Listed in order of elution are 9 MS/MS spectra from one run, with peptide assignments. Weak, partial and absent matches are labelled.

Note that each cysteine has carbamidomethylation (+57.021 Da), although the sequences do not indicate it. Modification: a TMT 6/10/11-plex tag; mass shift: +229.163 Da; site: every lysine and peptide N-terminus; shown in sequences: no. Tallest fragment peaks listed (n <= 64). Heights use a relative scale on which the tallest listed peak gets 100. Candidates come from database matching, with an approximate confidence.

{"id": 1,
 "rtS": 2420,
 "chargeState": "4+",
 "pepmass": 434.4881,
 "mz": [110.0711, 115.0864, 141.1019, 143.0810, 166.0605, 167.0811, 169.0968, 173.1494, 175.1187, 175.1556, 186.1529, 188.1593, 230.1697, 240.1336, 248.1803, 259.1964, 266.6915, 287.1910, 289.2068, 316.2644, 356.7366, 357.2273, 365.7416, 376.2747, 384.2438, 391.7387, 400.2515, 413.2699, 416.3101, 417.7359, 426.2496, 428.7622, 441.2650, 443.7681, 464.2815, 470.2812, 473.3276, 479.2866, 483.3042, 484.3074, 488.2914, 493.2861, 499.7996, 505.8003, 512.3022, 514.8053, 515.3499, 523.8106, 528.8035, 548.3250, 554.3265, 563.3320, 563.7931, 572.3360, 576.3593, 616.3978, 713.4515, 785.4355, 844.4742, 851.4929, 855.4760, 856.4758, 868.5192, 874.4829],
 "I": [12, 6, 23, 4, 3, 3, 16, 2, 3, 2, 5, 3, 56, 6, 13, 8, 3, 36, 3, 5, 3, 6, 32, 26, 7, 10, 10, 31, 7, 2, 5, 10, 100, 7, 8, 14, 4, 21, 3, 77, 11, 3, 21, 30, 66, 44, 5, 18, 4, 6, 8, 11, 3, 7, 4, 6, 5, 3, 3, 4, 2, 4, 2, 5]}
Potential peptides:
- GPGAPAASS[Phospho]PTRK | 90%
- GPGAPAAS[Phospho]SPTRK | 5%
Elemental formula: C66[13C]8H126N19[15N]2O24P
Observed mass: 1733.923 Da
Residues the ladder does not order: A6-S9, P10-T11
Peak identities, taking the likeliest candidate:
- 441.27: b3
- 484.31: a4
- 512.30: b4
- 230.17: intact tag
- 514.81: y8-H3PO4^2
- 287.19: b1
- 365.74: y4^2
- 413.27: a3
- 376.27: y1
- 141.10: internal AP-CO
- 479.29: y7-H3PO4^2
- 169.10: internal AP
- 563.33: y9-H3PO4^2
- 400.25: y5-H3PO4^2
- 259.20: a1
- 443.77: y6-H3PO4^2
- 384.24: b2
- 115.09: internal AA-CO
- 616.40: y3-NH3
- 357.23: y4-NH3^2
- 240.13: internal APA
- 515.35: y2-NH3
- 713.45: y4-NH3
- 143.08: internal AA
- 356.74: y4-H2O^2
- 563.79: y8^2
- 266.69: y2^2

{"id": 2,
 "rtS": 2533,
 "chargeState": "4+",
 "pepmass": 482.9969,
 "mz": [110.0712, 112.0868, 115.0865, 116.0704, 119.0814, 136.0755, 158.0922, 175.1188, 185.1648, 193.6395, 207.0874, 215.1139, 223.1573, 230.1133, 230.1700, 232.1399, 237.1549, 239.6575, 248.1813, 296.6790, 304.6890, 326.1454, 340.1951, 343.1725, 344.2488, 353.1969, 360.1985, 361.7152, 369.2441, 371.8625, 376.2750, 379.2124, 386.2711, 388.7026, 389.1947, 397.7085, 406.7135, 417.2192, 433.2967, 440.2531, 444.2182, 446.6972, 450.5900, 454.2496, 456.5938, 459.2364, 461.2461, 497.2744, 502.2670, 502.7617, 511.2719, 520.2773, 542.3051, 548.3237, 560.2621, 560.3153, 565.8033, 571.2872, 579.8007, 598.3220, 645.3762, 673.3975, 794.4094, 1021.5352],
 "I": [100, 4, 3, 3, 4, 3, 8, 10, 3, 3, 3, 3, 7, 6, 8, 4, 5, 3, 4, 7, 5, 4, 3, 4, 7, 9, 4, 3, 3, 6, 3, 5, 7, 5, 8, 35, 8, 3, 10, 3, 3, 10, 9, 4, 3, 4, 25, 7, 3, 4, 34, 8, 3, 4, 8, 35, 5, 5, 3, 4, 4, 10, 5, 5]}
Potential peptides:
- RHS[Phospho]SDINHLVTQGR | 90%
- RHSS[Phospho]DINHLVTQGR | 10%
Elemental formula: C74[13C]4H131N27[15N]O27P
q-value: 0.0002
Observed mass: 1927.958 Da
Residues the ladder does not order: H2-D5, I6-N7
Peak identities, taking the likeliest candidate:
- 110.07: imm H
- 397.71: b5-H3PO4^2
- 560.32: y5
- 511.27: b7-H3PO4^2
- 461.25: y4
- 673.40: y6
- 175.12: y1
- 446.70: b5^2
- 158.09: y1-NH3
- 230.17: intact tag
- 560.26: b7^2
- 386.27: b1
- 296.68: b3-H3PO4^2
- 230.11: internal TQ
- 1021.54: b7-H3PO4
- 794.41: b5-H3PO4
- 112.09: imm R-NH3
- 360.20: y3
- 343.17: y3-NH3
- 454.25: b6-H3PO4^2
- 232.14: y2
- 444.22: y4-NH3
- 579.80: b8-H3PO4^2
- 193.64: b1^2
- 340.20: b4-H3PO4^2
- 542.31: y5-H2O
- 215.11: y2-NH3

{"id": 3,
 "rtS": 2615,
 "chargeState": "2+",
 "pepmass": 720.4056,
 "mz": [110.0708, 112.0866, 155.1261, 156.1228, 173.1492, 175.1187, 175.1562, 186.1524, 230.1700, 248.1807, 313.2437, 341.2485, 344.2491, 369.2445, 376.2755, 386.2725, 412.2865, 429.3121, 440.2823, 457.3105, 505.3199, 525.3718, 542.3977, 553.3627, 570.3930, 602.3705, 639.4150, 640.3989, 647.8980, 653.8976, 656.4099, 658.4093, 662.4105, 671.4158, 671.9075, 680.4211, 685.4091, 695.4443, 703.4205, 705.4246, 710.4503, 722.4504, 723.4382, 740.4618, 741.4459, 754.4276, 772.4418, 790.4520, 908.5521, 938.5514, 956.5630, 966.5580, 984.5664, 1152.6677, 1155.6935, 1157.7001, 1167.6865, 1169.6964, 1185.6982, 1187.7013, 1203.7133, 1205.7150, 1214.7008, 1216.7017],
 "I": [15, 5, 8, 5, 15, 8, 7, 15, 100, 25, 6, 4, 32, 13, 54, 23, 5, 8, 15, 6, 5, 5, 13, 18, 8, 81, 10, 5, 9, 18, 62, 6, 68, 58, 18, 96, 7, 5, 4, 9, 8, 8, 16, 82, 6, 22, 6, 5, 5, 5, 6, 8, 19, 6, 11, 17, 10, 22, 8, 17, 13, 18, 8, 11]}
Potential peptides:
- RAIST[Phospho]PEK | 55%
- RAIS[Phospho]TPEK | 45%
Observed mass: 1438.797 Da
Peak identities, taking the likeliest candidate:
- 230.17: intact tag
- 740.46: b5-H3PO4
- 602.37: y3
- 671.42: precursor-H3PO4^2
- 376.28: y1
- 386.27: b1
- 553.36: b3-NH3
- 440.28: b2-NH3
- 542.40: a3
- 639.42: b4-H2O
- 429.31: a2
- 570.39: b3
- 966.56: b7-H3PO4
- 685.41: y4-H3PO4
- 772.44: y5-H3PO4
- 457.31: b2
- 956.56: y7-H3PO4
- 640.40: b4-NH3
- 505.32: y2
- 112.09: imm R-NH3

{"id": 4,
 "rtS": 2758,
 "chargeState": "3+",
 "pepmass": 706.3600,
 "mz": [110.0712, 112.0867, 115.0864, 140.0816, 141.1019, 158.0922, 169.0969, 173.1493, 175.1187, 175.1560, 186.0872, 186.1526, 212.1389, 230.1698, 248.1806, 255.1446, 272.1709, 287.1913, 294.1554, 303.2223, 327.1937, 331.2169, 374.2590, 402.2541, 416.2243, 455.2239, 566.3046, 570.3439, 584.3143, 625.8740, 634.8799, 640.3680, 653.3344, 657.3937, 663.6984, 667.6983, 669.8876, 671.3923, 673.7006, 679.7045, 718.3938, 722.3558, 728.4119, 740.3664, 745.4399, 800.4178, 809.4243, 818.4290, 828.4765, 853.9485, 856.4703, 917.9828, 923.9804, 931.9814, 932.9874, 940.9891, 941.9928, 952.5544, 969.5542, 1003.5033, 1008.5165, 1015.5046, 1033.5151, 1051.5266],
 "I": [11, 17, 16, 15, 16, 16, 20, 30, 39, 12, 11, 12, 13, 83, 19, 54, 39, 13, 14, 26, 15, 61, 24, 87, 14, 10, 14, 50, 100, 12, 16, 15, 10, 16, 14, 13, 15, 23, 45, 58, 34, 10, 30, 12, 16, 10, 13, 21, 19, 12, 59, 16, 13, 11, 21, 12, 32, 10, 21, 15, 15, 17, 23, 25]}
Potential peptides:
- TAPATGQLPGRSS[Phospho]PAGSPR | 95%
Elemental formula: C83[13C]4H147N27[15N]O31P
Observed mass: 2116.058 Da
Residues the ladder does not order: P3-A4, P9-R11, S12-S13, P14-A15, G16-S17
Peak identities:
- 584.31: y6
- 402.25: b2
- 230.17: intact tag
- 331.22: b1
- 856.47: b7
- 255.14: y2-NH3
- 570.34: b4
- 673.70: precursor-H3PO4^3
- 175.12: y1
- 272.17: y2
- 718.39: b13-H3PO4^2
- 728.41: b6
- 303.22: a1
- 374.26: a2
- 671.39: b5
- 969.55: b8
- 169.10: internal AP
- 828.48: a7
- 112.09: imm R-NH3
- 158.09: y1-NH3
- 141.10: internal AP-CO
- 640.37: b11^2
- 416.22: y4
- 566.30: y6-H2O
- 809.42: y17-H3PO4^2
- 740.37: y8-H3PO4
- 186.09: internal GQ
- 653.33: y7-H3PO4
- 455.22: internal PATGQ

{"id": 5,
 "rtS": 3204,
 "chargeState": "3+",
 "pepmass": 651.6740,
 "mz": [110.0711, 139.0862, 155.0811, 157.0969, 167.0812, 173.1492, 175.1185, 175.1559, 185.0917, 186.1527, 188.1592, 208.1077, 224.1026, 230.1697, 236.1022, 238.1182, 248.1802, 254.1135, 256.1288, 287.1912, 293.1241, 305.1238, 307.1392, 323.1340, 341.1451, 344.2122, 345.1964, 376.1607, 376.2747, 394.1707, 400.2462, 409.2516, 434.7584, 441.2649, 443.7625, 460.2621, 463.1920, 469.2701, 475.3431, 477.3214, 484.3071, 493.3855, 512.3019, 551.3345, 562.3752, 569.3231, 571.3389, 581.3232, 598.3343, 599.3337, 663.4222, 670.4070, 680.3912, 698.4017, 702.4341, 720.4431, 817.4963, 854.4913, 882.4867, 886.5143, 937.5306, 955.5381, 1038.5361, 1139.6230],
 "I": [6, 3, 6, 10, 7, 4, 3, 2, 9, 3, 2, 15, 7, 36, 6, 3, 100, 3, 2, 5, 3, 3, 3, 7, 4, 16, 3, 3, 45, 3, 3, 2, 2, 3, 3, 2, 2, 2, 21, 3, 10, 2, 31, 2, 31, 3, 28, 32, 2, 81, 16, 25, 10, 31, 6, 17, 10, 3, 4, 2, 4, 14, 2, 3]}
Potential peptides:
- GGPASVPSSS[Phospho]PGTSVK | 95%
Elemental formula: C75[13C]8H140N19[15N]2O30P
Observed mass: 1952.000 Da
Residues the ladder does not order: P7-S8, S9-S10
Peak identities:
- 599.33: b5
- 376.27: y1
- 230.17: intact tag
- 581.32: b5-H2O
- 698.40: b6
- 512.30: b4
- 562.38: y3
- 571.34: a5
- 670.41: a6
- 475.34: y2
- 720.44: y5
- 344.21: b2
- 663.42: y4
- 484.31: a4
- 680.39: b6-H2O
- 157.10: internal PS-CO
- 817.50: y6
- 185.09: internal PS
- 167.08: internal PS-H2O
- 702.43: y5-H2O
- 155.08: internal GP
- 287.19: b1
- 882.49: b8
- 400.25: y6-H2O^2
- 441.26: b3
- 854.49: a8
- 238.12: internal PAS-H2O
- 443.76: y7-H3PO4^2
- 886.51: y7-H3PO4
- 256.13: internal PAS
- 1038.54: b10-H3PO4
- 409.25: y6^2

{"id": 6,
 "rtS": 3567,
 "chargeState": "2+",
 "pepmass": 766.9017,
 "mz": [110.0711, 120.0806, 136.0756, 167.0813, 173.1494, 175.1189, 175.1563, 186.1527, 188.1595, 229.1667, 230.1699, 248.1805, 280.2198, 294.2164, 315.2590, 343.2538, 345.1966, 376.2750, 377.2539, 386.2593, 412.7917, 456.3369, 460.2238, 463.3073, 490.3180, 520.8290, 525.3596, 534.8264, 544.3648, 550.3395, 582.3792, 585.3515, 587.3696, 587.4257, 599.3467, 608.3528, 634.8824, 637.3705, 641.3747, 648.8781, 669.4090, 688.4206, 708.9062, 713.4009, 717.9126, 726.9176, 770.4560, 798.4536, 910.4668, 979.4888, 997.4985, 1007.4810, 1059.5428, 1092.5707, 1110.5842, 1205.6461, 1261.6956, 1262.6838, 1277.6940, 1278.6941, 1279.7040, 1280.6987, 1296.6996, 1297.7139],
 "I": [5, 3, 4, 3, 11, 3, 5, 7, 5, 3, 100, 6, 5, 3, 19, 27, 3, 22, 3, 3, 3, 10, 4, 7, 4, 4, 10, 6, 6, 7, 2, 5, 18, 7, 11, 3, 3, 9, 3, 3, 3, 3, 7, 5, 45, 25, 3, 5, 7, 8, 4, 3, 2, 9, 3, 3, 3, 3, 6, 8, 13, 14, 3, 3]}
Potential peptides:
- LLS[Phospho]GSESSSK | 99%
Elemental formula: C56[13C]8H112N13[15N]2O25P
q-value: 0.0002
Observed mass: 1531.789 Da
Residues the ladder does not order: G4-E6
Peak identities:
- 230.17: intact tag
- 717.91: precursor-H3PO4^2
- 343.25: b1
- 376.28: y1
- 315.26: a1
- 525.36: b3-H3PO4
- 456.34: b2
- 637.37: y4
- 1092.57: y9-H3PO4
- 979.49: y8-H3PO4
- 463.31: y2
- 910.47: y7
- 550.34: y3
- 798.45: b6-H3PO4
- 669.41: b5-H3PO4
- 1059.54: b9-H3PO4
- 582.38: b4-H3PO4

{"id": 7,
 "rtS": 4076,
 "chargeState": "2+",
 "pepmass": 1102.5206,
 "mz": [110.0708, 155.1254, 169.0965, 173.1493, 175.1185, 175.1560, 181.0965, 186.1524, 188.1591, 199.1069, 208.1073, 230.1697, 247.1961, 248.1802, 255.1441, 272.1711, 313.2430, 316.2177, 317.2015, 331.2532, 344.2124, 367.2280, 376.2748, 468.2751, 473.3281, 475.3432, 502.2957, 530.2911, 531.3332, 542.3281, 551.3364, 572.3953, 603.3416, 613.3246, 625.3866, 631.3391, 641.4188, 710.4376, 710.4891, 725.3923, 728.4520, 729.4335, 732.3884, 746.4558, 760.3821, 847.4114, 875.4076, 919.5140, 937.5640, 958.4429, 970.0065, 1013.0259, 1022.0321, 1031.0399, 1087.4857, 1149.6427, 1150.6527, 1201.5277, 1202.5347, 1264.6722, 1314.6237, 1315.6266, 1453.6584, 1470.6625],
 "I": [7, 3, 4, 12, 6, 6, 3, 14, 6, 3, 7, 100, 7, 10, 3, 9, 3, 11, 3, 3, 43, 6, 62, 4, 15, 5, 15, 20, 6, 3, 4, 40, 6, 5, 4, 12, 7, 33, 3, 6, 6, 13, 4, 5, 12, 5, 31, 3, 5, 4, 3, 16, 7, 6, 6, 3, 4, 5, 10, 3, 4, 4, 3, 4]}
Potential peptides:
- NWTEDM[Oxidation]EGGISS[Phospho]PVK | 95%
Elemental formula: C86[13C]8H149N20[15N]2O34PS
Observed mass: 2203.027 Da
Residues the ladder does not order: M6-S12
Peak identities:
- 230.17: intact tag
- 376.27: y1
- 344.21: b1
- 572.40: y3
- 875.41: b5
- 530.29: b2
- 502.30: a2
- 631.34: b3
- 760.38: b4
- 316.22: a1
- 641.42: y4-H3PO4
- 1087.49: b7-CH4SO
- 728.45: y5-H3PO4
- 603.34: a3
- 847.41: a5
- 1201.53: b9-CH4SO
- 475.34: y2
- 613.32: b3-H2O
- 958.44: b6-CH4SO
- 732.39: a4

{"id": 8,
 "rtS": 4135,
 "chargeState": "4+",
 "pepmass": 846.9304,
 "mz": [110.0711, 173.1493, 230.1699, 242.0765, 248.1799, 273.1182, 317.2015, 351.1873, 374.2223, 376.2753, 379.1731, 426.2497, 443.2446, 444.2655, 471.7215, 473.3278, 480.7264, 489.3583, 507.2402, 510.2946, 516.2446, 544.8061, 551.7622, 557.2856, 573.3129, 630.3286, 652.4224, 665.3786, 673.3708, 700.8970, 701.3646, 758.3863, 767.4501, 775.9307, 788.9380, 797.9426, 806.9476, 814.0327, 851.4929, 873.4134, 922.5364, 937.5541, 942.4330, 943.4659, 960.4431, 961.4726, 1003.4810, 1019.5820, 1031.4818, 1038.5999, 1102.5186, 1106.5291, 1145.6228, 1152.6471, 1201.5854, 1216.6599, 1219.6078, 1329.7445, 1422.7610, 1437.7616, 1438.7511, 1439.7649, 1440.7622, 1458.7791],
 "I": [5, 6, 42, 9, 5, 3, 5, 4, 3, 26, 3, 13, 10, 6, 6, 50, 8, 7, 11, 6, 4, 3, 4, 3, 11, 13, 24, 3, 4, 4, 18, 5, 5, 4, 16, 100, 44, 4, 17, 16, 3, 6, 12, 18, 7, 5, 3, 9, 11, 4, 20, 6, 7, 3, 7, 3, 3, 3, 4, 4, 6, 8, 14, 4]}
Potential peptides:
- VDEGAGDSAAVASGGAQTLALAGS[Phospho]PAPSGHPK | 99%
Elemental formula: C135[13C]8H233N38[15N]2O52P
Observed mass: 3383.692 Da
Residues the ladder does not order: V1-D2, A12-S24, P27-H30
Peak identities:
- 473.33: y2
- 230.17: intact tag
- 376.28: y1
- 1102.52: b10
- 701.36: b5
- 851.49: y6
- 873.41: b7
- 630.33: b4
- 426.25: y6^2
- 942.43: b8-H2O
- 1031.48: b9
- 573.31: b3
- 1019.58: y8
- 1201.59: b11
- 1145.62: y10-H3PO4
- 960.44: b8
- 510.29: y8^2
- 444.27: b2
- 110.07: imm H
- 758.39: b6
- 700.90: y13-H3PO4^2
- 673.37: a5
- 379.17: internal PSGH
- 922.54: y7
- 544.81: y9-H3PO4^2
- 1216.66: y11-H3PO4
- 273.12: internal ASGG
- 1003.48: a9
- 665.38: y12-H3PO4^2
- 1329.74: y12-H3PO4

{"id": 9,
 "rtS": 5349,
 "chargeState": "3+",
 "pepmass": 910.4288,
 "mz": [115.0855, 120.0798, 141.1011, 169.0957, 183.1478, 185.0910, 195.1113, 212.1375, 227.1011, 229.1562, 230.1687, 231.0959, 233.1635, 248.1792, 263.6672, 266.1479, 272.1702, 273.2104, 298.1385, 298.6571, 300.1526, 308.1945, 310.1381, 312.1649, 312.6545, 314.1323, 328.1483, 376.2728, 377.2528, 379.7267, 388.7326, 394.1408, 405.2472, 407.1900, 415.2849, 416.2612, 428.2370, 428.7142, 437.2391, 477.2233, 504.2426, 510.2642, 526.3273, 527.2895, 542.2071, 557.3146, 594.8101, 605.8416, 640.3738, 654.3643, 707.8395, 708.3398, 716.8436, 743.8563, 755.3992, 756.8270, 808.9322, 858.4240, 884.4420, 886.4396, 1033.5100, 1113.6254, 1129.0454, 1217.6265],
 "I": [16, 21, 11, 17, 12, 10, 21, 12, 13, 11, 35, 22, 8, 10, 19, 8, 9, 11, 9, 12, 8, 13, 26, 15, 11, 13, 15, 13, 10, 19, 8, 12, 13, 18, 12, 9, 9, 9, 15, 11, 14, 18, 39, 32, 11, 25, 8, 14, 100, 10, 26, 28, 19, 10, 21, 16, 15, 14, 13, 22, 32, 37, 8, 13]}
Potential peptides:
- ARS[Phospho]PYSPAEEDALFMDLPTGPR | 85%
- ARSPYS[Phospho]PAEEDALFMDLPTGPR | 5%
Elemental formula: C114[13C]4H183N29[15N]O40PS
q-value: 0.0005
Observed mass: 2728.265 Da
Residues the ladder does not order: A1-R2, P4-D11, A12-L13, P18-G20, P21-R22
Peak identities, taking the likeliest candidate:
- 640.37: y6
- 526.33: b3-H3PO4
- 230.17: intact tag
- 1033.51: y9
- 527.29: y5
- 708.34: b11-H3PO4^2 13C
- 707.84: b11-H3PO4^2
- 886.44: y8
- 755.40: y7
- 120.08: imm F
- 263.67: b3-H3PO4^2
- 510.26: y5-NH3
- 169.10: internal PA
- 756.83: b11^2
- 437.24: b6-H3PO4^2
- 312.16: y3-NH3
- 1217.63: y11
- 394.14: internal FMD
- 542.21: internal PAEED
- 312.65: b3^2
- 477.22: b6-H2O^2
- 273.21: a1
- 229.16: b2^2
- 141.10: internal PA-CO
- 185.09: internal SP
- 272.17: y2
- 298.14: internal PAE
- 300.15: internal DAL

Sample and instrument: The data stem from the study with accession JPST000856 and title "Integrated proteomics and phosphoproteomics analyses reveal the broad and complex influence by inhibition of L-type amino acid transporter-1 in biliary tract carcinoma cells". Sample origin: Homo sapiens. Recorded for this sample: strain: HuCCT1; material: biliary tract cancer cells; extract: IMAC phosphopeptide enrichment. Cleavage enzyme: trypsin. Run on Q Exactive.